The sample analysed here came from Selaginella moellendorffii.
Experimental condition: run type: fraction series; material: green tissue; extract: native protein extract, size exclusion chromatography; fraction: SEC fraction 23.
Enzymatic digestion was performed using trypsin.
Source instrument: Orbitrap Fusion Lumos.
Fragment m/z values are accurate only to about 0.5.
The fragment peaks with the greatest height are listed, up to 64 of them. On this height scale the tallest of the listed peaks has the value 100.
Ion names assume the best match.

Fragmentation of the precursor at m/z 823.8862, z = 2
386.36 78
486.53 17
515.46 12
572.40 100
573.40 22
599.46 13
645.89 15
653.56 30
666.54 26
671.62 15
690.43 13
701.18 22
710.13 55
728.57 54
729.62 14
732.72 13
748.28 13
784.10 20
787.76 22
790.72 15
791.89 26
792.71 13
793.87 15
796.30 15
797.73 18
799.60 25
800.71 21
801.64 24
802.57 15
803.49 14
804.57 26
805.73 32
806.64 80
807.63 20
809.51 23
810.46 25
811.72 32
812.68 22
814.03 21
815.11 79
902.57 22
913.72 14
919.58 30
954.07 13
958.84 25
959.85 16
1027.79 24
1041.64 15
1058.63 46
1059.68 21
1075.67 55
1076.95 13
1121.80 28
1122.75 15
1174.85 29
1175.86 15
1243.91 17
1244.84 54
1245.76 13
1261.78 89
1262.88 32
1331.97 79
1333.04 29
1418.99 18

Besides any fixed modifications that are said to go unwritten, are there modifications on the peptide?
Yes, namely oxidation on M5.

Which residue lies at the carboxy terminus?
R (arginine).

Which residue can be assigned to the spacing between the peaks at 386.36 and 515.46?
Between the peaks lies a gap of 129.10, matching glutamate (E), for which the residue mass is 129.04.

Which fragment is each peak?
386.36 y4
515.46 y5
572.40 y6
671.62 y7
728.57 y8
799.60 y9
913.72 y10
1027.79 y11
653.56 y13²⁺
710.13 y14²⁺
919.58 b8
1075.67 b10
1261.78 b12
902.57 b8-NH3
1058.63 b10-NH3
815.11 prec-H2O²⁺
573.40 y6 isotope
729.62 y8 isotope
1059.68 b10-NH3 isotope
1262.88 b12 isotope

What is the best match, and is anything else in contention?
LDIMM[Oxidation]NNAGVGEPGGR
Confidence in the match: 85%
Could also be: LDIM[Oxidation]MNNAGVGEPGGR (15%)